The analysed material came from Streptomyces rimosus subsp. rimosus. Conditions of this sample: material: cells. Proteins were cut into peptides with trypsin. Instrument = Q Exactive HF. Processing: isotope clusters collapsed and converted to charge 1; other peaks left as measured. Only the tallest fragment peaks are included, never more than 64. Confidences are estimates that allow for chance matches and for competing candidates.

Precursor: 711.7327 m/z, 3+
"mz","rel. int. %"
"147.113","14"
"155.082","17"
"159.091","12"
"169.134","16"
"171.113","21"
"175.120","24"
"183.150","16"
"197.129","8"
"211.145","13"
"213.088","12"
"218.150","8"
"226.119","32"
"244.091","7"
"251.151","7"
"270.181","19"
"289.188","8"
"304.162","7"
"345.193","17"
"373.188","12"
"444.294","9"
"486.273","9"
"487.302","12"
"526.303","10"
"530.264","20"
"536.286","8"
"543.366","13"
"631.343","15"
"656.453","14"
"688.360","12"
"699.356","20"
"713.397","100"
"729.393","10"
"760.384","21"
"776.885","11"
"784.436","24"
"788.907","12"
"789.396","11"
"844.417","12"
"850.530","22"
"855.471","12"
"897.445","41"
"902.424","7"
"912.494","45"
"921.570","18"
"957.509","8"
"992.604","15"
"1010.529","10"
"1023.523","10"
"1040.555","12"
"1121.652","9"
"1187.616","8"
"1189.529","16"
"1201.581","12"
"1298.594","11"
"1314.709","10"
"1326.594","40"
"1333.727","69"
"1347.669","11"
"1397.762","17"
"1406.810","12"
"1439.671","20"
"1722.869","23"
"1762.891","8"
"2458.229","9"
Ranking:
#1 AVVAGQPIPLFQGAAPEAQIR | 0.99
Modified residues: none | Formula: C97H157N27O27 | Calculated monoisotopic mass: 2132.1742 Da | Precursor error: +1.0 ppm | Bonds covered: 12 of 20 | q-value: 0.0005 | Protein match: Thioredoxin (trxA1, A0ABY3YXZ8) | Protein's organism: Streptomyces rimosus | Order not shown by the fragments: A1-V2, A4-Q6, P7-I8, P9-L10, P16-E17, A18-I20
Fragment ions:
| m/z | ion |
|---|---|
| 175.120 | y1 |
| 487.302 | y4 |
| 713.397 | y6 |
| 784.436 | y7 |
| 855.471 | y8 |
| 912.494 | y9 |
| 1040.555 | y10 |
| 1187.616 | y11 |
| 1397.762 | y13 |
| 171.113 | b2 |
| 270.181 | b3 |
| 526.303 | b6 |
| 1023.523 | y10-NH3 |
| 486.273 | int PLFQ |